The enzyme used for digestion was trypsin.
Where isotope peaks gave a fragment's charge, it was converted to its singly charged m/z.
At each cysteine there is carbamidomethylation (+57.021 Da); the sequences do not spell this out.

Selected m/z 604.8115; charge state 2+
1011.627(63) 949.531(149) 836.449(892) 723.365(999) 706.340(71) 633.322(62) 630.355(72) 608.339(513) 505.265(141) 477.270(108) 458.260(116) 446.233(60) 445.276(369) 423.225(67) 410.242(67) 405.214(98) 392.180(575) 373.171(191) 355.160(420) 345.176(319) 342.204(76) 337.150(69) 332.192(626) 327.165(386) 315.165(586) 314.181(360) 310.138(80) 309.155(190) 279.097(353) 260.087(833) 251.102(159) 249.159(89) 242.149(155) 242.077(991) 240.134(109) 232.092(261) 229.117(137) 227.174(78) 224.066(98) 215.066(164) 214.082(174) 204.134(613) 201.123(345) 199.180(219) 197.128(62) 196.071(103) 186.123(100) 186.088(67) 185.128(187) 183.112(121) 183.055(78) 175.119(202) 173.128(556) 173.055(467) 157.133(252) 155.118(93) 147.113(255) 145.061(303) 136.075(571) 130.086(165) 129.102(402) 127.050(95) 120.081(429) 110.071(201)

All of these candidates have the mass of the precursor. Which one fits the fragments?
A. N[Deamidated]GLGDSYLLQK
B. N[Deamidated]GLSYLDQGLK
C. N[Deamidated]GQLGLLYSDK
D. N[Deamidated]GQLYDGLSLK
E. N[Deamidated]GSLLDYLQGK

Choice E, N[Deamidated]GSLLDYLQGK. The number of matched b and y ions is 2 for A, 5 for B, 2 for C, 2 for D and 11 for E.

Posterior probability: 99%
Identified fragments:
mz,ion
129.10,y1-H2O
130.09,y1-NH3
136.08,immonium Y
145.06,a2
147.11,y1
173.06,b2
173.13,int(SL-CO)
183.11,int(SL-H2O)
186.09,int(QG)
186.12,y2-H2O
199.18,int(LL-CO)
201.12,int(SL)
204.13,y2
227.17,int(LL)
229.12,int(LD)
232.09,a3
242.08,b3-H2O
242.15,int(LQ)
251.10,int(DY-CO)
260.09,b3
279.10,int(DY)
314.18,y3-H2O
315.17,y3-NH3
332.19,y3
342.20,int(LLD)
345.18,a4
355.16,b4-H2O
373.17,b4
392.18,int(LDY)
405.21,int(YLQ)
445.28,y4
505.27,int(LLDY)
608.34,y5
706.34,y6-NH3
723.37,y6
836.45,y7
949.53,y8